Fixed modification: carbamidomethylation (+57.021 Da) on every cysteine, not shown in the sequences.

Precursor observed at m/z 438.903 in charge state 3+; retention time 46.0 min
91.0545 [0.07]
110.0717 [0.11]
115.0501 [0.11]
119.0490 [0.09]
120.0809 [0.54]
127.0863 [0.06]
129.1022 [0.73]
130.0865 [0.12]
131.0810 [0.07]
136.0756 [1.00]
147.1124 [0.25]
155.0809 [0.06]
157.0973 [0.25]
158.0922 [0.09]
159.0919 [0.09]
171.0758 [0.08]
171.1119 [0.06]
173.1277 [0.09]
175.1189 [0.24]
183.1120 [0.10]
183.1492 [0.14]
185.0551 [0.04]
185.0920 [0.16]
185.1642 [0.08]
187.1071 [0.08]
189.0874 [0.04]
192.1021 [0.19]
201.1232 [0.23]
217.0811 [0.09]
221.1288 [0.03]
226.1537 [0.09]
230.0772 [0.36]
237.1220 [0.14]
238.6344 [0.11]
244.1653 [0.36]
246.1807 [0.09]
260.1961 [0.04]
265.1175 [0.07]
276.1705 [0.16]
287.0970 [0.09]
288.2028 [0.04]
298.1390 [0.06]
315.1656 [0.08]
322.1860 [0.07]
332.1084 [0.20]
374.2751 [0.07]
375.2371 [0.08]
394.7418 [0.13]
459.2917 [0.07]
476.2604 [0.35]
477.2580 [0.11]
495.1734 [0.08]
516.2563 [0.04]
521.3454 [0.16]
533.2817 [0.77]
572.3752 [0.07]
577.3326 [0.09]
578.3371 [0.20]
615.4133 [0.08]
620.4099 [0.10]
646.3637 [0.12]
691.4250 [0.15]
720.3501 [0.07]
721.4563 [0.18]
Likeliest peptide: YTDDVTVFKVK (very high)
Elemental formula: C61H95N13O19; Bonds covered: 8 of 10; Protein: Protein disulfide-isomerase (DPMN_114495, A0A9D4QRL5); Position in protein: 212-222; Protein's organism: Dreissena polymorpha
Peak assignments:
imm. Y: 136.0756
y1-18: 129.1022
imm. F: 120.0809
y1: 147.1124
int TDD: 332.1084
y6: 721.4563
y4: 521.3454
a2: 237.1220
y1-17: 130.0865
y5: 620.4099
y2: 246.1807
int VFK: 375.2371
b4: 495.1734
b2: 265.1175
y3: 374.2751

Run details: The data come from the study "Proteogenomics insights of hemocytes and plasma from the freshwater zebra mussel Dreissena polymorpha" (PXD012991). organism=Dreissena polymorpha. enzyme=trypsin. Acquired on Q Exactive.